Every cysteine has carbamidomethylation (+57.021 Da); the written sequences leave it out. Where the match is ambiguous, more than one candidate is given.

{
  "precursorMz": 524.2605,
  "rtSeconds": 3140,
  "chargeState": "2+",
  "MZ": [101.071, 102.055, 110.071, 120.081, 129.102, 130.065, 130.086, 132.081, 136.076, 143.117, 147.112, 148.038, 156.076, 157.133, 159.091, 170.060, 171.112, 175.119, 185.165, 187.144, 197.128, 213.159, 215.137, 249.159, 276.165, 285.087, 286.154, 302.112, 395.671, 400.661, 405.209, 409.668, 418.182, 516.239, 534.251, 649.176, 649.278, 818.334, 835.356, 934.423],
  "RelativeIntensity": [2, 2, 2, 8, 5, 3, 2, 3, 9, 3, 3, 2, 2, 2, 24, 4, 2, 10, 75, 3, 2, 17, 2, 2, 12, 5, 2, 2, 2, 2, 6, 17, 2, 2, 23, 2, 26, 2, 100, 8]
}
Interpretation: LVWDEETR 0.99
Modified residues: none
Precursor error: +3.0 ppm
Cleavages seen: 7 of 7
Fragment matches: 175.12 is y1, 276.17 is y2, 405.21 is y3, 534.25 is y4, 649.28 is y5, 835.36 is y6, 418.18 is y6^2+, 934.42 is y7, 213.16 is b2, 516.24 is y4-H2O, 818.33 is y6-NH3, 409.67 is y6-NH3^2+, 185.17 is a2, 286.15 is int(VW), 302.11 is int(WD), 102.06 is E immonium, 159.09 is W immonium

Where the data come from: Sample source (organism): Marchantia polymorpha. Recorded for this sample: run type: fraction series; material: thallus with rhizoids; pooled conditions: Tak-1, Tak-2, Mpfer-1, Mpmri-1; extract: strong cation exchange fractionation; fraction: SCX fraction 7. The digesting enzyme was trypsin. Instrument: Q Exactive Plus; fragmentation: HCD.